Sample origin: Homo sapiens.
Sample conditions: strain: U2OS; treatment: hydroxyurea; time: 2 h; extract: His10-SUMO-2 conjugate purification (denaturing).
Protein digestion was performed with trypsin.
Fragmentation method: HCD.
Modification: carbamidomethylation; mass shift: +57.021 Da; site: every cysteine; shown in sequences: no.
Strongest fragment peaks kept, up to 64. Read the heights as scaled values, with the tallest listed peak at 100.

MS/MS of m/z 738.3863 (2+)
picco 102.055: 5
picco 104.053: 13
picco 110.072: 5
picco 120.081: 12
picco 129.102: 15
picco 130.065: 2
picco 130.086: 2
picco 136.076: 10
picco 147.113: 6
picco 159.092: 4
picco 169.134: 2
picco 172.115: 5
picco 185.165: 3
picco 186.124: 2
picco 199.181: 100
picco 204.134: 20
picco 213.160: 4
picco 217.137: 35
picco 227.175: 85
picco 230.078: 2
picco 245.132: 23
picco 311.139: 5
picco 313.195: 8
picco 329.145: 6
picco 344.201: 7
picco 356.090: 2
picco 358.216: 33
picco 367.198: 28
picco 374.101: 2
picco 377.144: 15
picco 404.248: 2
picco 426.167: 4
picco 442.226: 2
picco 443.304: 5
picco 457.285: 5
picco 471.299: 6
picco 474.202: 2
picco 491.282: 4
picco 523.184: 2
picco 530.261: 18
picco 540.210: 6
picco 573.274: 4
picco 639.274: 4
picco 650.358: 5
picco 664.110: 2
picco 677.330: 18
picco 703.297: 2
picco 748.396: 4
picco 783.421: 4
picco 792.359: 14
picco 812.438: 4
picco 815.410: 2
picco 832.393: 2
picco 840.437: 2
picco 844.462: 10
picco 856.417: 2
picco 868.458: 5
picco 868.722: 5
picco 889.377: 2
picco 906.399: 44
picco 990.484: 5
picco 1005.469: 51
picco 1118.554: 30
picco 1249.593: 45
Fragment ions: {"Imm-M": 104.053, "Imm-F": 120.081, "y1-H2O": 129.102, "y1-NH3": 130.086, "Imm-Y": 136.076, "y1": 147.113, "internal LV-CO": 185.165, "y2-H2O": 186.124, "a2": 199.181, "y2": 204.134, "internal LV": 213.160, "internal IM-CO": 217.137, "b2": 227.175, "internal ND": 230.078, "internal IM": 245.132, "internal FY": 311.139, "internal VND": 329.145, "internal MLV": 344.201, "b3": 358.216, "y3": 367.198, "internal NDF": 377.144, "internal DFY": 426.167, "internal LVND": 442.226, "a4": 443.304, "internal IMLV": 457.285, "b4": 471.299, "internal FYY": 474.202, "y4": 530.261, "internal NDFY": 540.210, "y5": 677.330, "y6": 792.359, "y7-NH3": 889.377, "y7": 906.399, "y8": 1005.469, "y9": 1118.554, "y10": 1249.593}
Interpretation: LIMLVNDFYYGK
Match probability: 0.99
Modified residues: none | Calculated mass: 1474.7530 Da | Explained intensity: 87% | Protein match: Zinc finger protein 280D (ZNF280D, Q6N043) | Neutral mass: 1474.758 Da | Order not shown by the fragments: none